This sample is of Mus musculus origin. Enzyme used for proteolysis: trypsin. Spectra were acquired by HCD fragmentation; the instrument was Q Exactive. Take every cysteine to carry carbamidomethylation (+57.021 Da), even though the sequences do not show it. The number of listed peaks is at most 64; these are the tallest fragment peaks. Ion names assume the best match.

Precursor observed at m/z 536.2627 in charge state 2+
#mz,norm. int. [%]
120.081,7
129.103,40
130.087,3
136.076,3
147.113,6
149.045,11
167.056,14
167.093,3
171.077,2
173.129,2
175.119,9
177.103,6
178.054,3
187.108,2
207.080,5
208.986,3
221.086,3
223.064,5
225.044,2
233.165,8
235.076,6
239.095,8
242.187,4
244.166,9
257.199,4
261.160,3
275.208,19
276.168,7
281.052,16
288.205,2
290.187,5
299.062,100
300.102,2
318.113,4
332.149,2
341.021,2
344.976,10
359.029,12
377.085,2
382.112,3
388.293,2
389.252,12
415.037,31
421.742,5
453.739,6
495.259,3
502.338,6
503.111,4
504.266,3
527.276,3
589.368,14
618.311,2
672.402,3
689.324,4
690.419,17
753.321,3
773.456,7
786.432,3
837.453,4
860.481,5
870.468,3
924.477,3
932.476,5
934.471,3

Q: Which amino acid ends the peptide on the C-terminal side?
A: Arginine [R].

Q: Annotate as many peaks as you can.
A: 690.419 -> y6+; 589.368 -> y5+; 389.252 -> y3+; 175.119 -> y1+; 773.456 -> y7-CH4SO+; 276.168 -> y2+; 235.076 -> b2+; 502.338 -> y4+; 453.739 -> y8-H2O++; 860.481 -> y8-CH4SO+; 207.080 -> a2+; 837.453 -> y7+; 318.113 -> b3-CH4SO+; 672.402 -> y6-H2O+; 924.477 -> y8+; 382.112 -> b3+; 504.266 -> precursor-CH4SO++; 171.077 -> b2-CH4SO+

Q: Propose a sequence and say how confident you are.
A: M[+15.9949]SM[+15.9949]TSILTR (secure)